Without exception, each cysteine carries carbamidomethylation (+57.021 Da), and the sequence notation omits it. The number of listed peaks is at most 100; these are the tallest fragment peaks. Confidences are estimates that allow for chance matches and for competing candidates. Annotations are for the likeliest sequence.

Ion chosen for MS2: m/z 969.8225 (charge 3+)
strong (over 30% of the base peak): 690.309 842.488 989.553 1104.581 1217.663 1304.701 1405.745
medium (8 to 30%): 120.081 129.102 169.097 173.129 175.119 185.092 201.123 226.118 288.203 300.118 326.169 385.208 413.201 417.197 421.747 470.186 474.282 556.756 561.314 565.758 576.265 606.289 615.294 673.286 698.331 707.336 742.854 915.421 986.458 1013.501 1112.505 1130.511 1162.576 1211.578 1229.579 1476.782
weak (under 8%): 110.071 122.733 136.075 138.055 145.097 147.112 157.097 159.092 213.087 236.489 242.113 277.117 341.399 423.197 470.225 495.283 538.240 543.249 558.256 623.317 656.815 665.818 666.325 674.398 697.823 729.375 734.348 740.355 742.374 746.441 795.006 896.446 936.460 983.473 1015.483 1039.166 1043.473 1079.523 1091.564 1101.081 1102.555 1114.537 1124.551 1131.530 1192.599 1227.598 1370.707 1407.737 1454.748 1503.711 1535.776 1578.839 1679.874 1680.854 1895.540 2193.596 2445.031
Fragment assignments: 175.119 (y(1)), 288.203 (y(2)), 474.282 (y(3)), 561.314 (y(4)), 674.398 (y(5)), 842.488 (y(7)), 421.747 (y(7)^2+), 989.553 (y(8)), 495.283 (y(8)^2+), 1104.581 (y(9)), 1217.663 (y(10)), 1304.701 (y(11)), 1405.745 (y(12)), 1476.782 (y(13)), 185.092 (b(2)), 300.118 (b(3)), 413.201 (b(4)), 576.265 (b(5)), 690.309 (b(6)), 915.421 (b(8)), 986.458 (b(9)), 1043.473 (b(10)), 1130.511 (b(11)), 1229.579 (b(12)), 558.256 (b(5)-H2O), 673.286 (b(6)-NH3), 1112.505 (b(11)-H2O), 1211.578 (b(12)-H2O), 157.097 (a(2)), 385.208 (a(4)), 1015.483 (a(10)), 169.097 (internal PA), 173.129 (internal VT-CO), 201.123 (internal VT), 213.087 (internal PD), 226.118 (internal PQ), 326.169 (internal PDI), 417.197 (internal TSLD), 120.081 (immonium F), 136.075 (immonium Y), 159.092 (immonium W)
Call: SPDIYNPQAGSVTTATSLDFPALSWLR
Estimated confidence: near certain
Competing matches: none
Modified residues: none; Molecular formula: C131H199N33O42; Matched intensity: 66%; Backbone bonds with an ion: 22 of 26; From protein: Glycinin G1 (GY1, P04776); Protein positions: 330-356; Protein's organism: Glycine max; Termini: one end was not made by the enzyme; Order not shown by the fragments: S1-P2, P7-Q8, P21-A22

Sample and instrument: Proteolysis: trypsin. Measured on Orbitrap Exploris 480 (HCD).